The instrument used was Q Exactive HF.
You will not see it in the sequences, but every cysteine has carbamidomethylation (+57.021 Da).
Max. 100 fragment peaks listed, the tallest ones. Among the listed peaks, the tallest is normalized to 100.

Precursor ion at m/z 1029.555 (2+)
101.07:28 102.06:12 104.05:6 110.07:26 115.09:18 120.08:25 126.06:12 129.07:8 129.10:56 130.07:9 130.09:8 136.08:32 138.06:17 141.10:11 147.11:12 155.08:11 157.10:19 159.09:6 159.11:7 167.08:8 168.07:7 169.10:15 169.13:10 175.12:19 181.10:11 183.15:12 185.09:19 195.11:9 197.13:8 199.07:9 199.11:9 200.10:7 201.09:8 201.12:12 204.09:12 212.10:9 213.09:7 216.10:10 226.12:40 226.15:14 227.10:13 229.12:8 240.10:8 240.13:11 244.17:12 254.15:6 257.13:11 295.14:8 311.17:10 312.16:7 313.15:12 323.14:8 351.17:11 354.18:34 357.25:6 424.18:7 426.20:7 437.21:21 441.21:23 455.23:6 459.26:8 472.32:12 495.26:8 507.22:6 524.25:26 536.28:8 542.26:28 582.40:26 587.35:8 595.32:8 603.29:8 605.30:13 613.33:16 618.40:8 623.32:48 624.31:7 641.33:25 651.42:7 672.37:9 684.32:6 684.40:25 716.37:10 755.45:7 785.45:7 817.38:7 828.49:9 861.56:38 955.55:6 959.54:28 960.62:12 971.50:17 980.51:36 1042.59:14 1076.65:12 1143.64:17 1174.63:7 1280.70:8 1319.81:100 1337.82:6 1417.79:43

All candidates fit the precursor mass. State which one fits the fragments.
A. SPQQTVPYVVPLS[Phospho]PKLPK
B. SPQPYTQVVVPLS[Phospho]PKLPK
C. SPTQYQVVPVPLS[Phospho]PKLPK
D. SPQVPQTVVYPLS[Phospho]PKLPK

The answer is A, SPQQTVPYVVPLS[Phospho]PKLPK.

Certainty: confident, 99%
Annotation: 101.07 = Q immonium; 129.10 = y1-H2O; 130.09 = y1-NH3; 136.08 = Y immonium; 147.11 = y1; 157.10 = a2; 167.08 = b2-H2O; 185.09 = b2; 226.15 = y2-H2O; 244.17 = y2; 295.14 = b3-H2O; 313.15 = b3; 354.18 = int PQQ; 357.25 = y3; 424.18 = b4-NH3; 441.21 = b4; 455.23 = int PQQT; 459.26 = int VPYV; 524.25 = b5-H2O; 542.26 = b5; 582.40 = y5; 603.29 = int PLS[Phospho]PK; 613.33 = a6; 623.32 = b6-H2O; 624.31 = b6-H2O 13C; 641.33 = b6; 651.42 = y6-H3PO4; 716.37 = int PLS[Phospho]PKL; 861.56 = y8-H3PO4; 959.54 = y8; 960.62 = y9-H3PO4; 1319.81 = y12-H3PO4; 1417.79 = y12